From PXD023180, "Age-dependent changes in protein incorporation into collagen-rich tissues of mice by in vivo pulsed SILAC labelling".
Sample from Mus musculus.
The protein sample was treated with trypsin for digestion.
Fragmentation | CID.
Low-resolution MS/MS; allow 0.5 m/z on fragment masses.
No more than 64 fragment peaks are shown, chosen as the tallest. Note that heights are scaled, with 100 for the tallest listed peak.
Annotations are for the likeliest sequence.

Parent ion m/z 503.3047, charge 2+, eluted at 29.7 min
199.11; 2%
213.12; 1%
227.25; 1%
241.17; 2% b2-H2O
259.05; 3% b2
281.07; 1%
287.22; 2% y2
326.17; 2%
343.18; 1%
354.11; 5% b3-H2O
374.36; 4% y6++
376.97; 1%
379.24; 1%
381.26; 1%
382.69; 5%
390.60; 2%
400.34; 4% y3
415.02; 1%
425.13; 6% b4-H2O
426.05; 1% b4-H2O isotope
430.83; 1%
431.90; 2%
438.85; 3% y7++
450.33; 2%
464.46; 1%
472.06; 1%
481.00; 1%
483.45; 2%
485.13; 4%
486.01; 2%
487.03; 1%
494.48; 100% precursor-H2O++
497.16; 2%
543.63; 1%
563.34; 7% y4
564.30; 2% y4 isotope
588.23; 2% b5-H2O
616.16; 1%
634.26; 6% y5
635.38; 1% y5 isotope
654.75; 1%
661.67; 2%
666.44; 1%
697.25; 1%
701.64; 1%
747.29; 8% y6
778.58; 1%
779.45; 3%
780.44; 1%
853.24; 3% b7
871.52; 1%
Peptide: EELAYLK(+6.02)K(+6.02), probability 0.99
Modified residues: a heavy SILAC label on K7 and a heavy SILAC label on K8 | Elemental formula: C34[13C]12H76N10O14 | Mass error: +0.3 ppm | Explained intensity: 74% | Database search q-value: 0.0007